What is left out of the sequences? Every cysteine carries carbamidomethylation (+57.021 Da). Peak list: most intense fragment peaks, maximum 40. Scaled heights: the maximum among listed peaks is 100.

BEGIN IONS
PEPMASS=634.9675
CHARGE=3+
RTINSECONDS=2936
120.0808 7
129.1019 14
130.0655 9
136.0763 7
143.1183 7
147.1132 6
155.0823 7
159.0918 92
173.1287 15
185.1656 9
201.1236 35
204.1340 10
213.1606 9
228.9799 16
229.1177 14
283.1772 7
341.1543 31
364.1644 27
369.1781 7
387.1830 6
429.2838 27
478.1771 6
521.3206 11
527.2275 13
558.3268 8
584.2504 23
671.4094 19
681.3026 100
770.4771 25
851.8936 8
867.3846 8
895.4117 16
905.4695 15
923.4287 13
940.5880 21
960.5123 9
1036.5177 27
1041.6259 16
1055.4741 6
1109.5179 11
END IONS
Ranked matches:
  ISAVSKDFGMWPGYCGK | 0.99
Molecular formula: C86H127N21O24S2; Error: +0.1 ppm; Explained intensity: 65%; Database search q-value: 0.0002; Neutral mass: 1901.881 Da; Residues whose order the peaks leave open: A3-G9
Matched peaks: immonium F at 120.0808, y1-H2O at 129.1019, immonium Y at 136.0763, y1 at 147.1132, PG internal at 155.0823, immonium W at 159.0918, a2 at 173.1287, b2 at 201.1236, y2 at 204.1340, y6++ at 341.1543, y3 at 364.1644, PGYC internal at 478.1771, y4 at 527.2275, y5 at 584.2504, y6 at 681.3026, y15++ at 851.8936, y7 at 867.3846, y16++ at 895.4117, b9 at 905.4695, b10 at 1036.5177

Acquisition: Sample details: organism: Metallosphaera javensis; material: whole cells; treatment: none (host monoculture). The peptides result from digestion with trypsin. Instrument and fragmentation method: Orbitrap Exploris 480, HCD.